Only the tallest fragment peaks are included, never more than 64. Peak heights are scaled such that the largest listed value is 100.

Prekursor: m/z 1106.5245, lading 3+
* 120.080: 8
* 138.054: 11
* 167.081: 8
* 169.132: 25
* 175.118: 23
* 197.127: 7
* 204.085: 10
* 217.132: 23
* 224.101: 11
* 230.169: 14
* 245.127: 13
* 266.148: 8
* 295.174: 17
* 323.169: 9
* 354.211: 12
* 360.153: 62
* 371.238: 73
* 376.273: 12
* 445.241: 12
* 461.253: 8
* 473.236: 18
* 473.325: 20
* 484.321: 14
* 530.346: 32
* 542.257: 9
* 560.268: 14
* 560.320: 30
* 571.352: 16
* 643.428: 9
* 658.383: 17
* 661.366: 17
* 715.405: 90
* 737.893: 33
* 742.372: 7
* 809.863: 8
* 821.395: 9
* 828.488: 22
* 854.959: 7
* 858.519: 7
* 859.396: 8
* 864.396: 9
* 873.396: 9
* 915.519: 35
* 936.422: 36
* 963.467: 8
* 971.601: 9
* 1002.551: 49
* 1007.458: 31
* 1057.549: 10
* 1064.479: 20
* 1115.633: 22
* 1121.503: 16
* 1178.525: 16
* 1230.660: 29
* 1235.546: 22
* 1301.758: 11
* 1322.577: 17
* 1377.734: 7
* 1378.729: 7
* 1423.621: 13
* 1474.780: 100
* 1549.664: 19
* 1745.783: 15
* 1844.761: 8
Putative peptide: [TMT6plex]-GSSVTC[Carbamidomethyl]DAGGGGSTGS[Phospho]PVPFDLSSIGSSLPVR [low, 50%]; or [TMT6plex]-GSSVTC[Carbamidomethyl]DAGGGGSTGS[Phospho]PVPFDLSSLGSSLPVR [low, 50%]
Precursor neutral mass: 3316.552 Da
Marked peaks for the first candidate:
Imm-F 120.08
internal-PV-CO 169.13
y1 175.12
internal-PV 197.13
internal-PF-CO 217.13
whole tag 230.17
internal-PF 245.13
y3-NH3 354.21
internal-PFD 360.15
y3 371.24
b3 461.25
internal-PFDL 473.24
y4 484.32
internal-PFDLS 560.27
b4 560.32
y5 571.35
y6 658.38
b5 661.37
y7 715.41
y14²⁺ 737.89
b6 821.40
y8 828.49
y9 915.52
b7 936.42
y10 1002.55
b8 1007.46
b9 1064.48
y11 1115.63
b10 1121.50
b11 1178.53
y12 1230.66
b12 1235.55
b13 1322.58
y13 1377.73
y13 isotope 1378.73
b14 1423.62
y14 1474.78
b16-H3PO4 1549.66
b18-H3PO4 1745.78

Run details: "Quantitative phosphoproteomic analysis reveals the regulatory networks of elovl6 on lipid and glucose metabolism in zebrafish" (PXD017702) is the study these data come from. The sample analysed here came from Danio rerio. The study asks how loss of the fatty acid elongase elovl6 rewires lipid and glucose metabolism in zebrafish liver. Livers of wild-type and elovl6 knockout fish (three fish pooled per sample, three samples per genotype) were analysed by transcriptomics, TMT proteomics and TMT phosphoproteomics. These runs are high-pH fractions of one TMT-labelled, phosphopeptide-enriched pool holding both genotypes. The digesting enzyme was trypsin. Which instrument and fragmentation? Q Exactive Plus and HCD.